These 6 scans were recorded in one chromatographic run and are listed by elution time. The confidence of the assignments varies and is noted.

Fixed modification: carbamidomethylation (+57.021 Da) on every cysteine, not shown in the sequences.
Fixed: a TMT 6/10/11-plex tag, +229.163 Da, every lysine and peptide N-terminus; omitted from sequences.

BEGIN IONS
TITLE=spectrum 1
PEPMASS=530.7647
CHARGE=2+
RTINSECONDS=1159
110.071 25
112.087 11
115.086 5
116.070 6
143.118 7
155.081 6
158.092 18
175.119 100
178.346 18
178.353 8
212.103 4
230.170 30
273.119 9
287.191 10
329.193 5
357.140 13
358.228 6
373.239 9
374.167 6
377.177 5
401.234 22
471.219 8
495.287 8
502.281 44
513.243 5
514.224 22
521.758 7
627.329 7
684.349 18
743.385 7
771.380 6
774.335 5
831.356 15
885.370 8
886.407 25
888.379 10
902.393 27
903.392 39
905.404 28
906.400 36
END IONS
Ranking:
1) GNEPGSDR 99%
Bonds covered: 6 of 7 | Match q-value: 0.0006 | From protein: Regulation of nuclear pre-mRNA domain-containing protein 2 (RPRD2, Q5VT52) | Residues: 920-927
Fragment annotation:
- 175.119: y1+
- 502.281: a3+
- 230.170: intact tag
- 886.407: b7+
- 514.224: y5-NH3+
- 401.234: b2+
- 158.092: y1-NH3+
- 684.349: b5+
- 357.140: internal PGSD
- 112.087: Imm-R-NH3
- 287.191: b1+
- 273.119: y2-NH3+
- 373.239: a2+
- 743.385: a6+
- 521.758: precursor-H2O++
- 627.329: b4+
- 155.081: internal PG
- 771.380: b6+
- 377.177: y3+
- 774.335: y7+

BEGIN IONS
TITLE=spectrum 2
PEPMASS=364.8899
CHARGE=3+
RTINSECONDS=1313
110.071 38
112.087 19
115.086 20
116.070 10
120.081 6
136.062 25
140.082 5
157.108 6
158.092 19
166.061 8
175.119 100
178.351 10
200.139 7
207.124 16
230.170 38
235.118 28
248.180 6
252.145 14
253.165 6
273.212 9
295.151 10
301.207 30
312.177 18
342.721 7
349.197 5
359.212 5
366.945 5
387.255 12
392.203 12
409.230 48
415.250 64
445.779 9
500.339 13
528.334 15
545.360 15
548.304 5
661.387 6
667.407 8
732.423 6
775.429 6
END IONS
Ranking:
1) ANLRPHR 80%
2) ANIRPHR 15%
These differ only by I and L, which have the same mass.
Fragment annotation (best match):
- 175.119: y1+
- 415.250: b2+
- 409.230: y3+
- 110.071: Imm-H
- 230.170: intact tag
- 301.207: b1+
- 235.118: internal PH
- 158.092: y1-NH3+
- 112.087: Imm-R-NH3
- 312.177: y2+
- 207.124: internal PH-CO
- 528.334: b3+
- 500.339: a3+
- 387.255: a2+
- 392.203: y3-NH3+
- 295.151: y2-NH3+
- 273.212: a1+
- 667.407: b4-NH3+
- 342.721: b4++
- 661.387: y5-NH3+
- 775.429: y6-NH3+
- 157.108: y1-H2O+
- 548.304: y4-NH3+
- 359.212: precursor-NH3+++

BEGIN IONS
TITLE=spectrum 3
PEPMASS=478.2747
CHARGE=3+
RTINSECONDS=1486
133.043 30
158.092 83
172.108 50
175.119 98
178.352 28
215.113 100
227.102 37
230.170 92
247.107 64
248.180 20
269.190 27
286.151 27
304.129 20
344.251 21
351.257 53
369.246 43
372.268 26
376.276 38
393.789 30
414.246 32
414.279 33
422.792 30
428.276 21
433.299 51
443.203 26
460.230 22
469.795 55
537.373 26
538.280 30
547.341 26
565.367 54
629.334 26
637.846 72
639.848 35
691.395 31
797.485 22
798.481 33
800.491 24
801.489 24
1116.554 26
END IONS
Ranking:
1) RPVCGSNGK 90%
Bonds covered: 4 of 8 | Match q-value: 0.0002
Fragment annotation:
- 230.170: intact tag
- 565.367: b3-NH3+
- 433.299: y2+
- 376.276: y1+
- 691.395: y5+
- 133.043: Imm-C(cam)
- 547.341: y3+

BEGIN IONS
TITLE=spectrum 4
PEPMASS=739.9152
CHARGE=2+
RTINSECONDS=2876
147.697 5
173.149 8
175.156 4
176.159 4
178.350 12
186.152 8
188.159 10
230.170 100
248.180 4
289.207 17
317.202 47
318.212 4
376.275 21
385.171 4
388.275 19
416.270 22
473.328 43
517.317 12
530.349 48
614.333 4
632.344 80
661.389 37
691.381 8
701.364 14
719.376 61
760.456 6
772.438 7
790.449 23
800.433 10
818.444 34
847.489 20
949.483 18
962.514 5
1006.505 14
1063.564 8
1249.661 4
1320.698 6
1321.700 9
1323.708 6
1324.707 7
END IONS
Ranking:
1) SVTDSVMGPK 99%
Bonds covered: 9 of 9 | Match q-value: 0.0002
Fragment annotation:
- 230.170: intact tag
- 632.344: b4+
- 719.376: b5+
- 530.349: y3+
- 317.202: b1+
- 473.328: y2+
- 661.389: y4+
- 818.444: b6+
- 790.449: a6+
- 416.270: b2+
- 376.275: y1+
- 847.489: y6+
- 388.275: a2+
- 949.483: b7+
- 289.207: a1+
- 1006.505: b8+
- 701.364: b5-H2O+
- 517.317: b3+
- 800.433: b6-H2O+
- 1063.564: y8+
- 691.381: a5+
- 760.456: y5+
- 962.514: y7+
- 614.333: b4-H2O+

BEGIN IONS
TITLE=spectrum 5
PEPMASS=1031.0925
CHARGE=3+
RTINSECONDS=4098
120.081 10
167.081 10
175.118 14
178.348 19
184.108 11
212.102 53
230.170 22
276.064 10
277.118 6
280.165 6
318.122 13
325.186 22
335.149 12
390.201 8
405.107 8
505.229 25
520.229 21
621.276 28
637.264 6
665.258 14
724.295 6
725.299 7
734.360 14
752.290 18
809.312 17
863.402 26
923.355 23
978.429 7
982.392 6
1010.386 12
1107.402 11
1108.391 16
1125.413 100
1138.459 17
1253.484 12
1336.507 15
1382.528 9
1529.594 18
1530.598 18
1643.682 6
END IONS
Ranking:
1) CDCSGNSDPNLIFEDCDEITGQCR 99%
Bonds covered: 20 of 23 | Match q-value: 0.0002 | From protein: Laminin subunit alpha-4 (Lama4, P97927) | Residues: 187-210
Fragment annotation:
- 1125.413: b8+
- 212.102: internal PN
- 621.276: y5+
- 863.402: y7+
- 505.229: b2+
- 923.355: b6+
- 325.186: internal PNL
- 230.170: intact tag
- 520.229: y4+
- 1530.598: y12+ M+1
- 752.290: b4+
- 1529.594: y12+
- 809.312: b5+
- 1138.459: y9+
- 1108.391: b8-NH3+
- 1336.507: b10+
- 665.258: b3+
- 175.118: y1+
- 734.360: y6+
- 318.122: y2-NH3+
- 1010.386: b7+
- 335.149: y2+
- 1253.484: y10+
- 184.108: internal PN-CO
- 1107.402: b8-H2O+
- 276.064: internal DC
- 120.081: Imm-F
- 1382.528: y11+
- 405.107: internal EDC
- 390.201: b1+
- 978.429: y8+
- 724.295: a4+
- 982.392: a7+
- 637.264: a3+
- 277.118: internal FE

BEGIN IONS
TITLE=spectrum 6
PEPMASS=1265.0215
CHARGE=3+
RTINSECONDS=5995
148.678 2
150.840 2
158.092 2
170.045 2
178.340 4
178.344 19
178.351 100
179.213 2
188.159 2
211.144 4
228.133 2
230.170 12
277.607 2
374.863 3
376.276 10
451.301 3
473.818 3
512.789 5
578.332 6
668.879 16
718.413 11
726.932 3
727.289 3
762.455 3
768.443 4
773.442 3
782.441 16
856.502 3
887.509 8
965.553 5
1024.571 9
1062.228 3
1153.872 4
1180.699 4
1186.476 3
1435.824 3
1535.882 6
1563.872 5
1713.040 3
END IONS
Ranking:
1) NVGVRPGDAIQVQPLVGAVLQAEEM[Oxidation]DVALSDK 90%
Bonds covered: 9 of 31 | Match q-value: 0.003 | From protein: ATPase family gene 2 protein homolog A (AFG2A, Q8NB90) | Residues: 120-151
Fragment annotation:
- 782.441: b13++
- 668.879: b11++
- 230.170: intact tag
- 718.413: b12++
- 376.276: y1+
- 1024.571: b8+
- 887.509: b15++
- 1535.882: a13+
- 578.332: y3+
- 1563.872: b13+
- 512.789: b8++
- 965.553: b17++
- 762.455: y5+
- 773.442: b13-H2O++
- 1435.824: b12+
- 228.133: internal VGA

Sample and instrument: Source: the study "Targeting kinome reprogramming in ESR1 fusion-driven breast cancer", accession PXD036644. The study covers Homo sapiens and Mus musculus. Conditions of this sample: material: patient-derived xenograft tumor; clinical group: ER-positive breast cancer; fraction: 04. enzyme=trypsin. For these measurements the instrument was LTQ Orbitrap and fragmentation was done by HCD.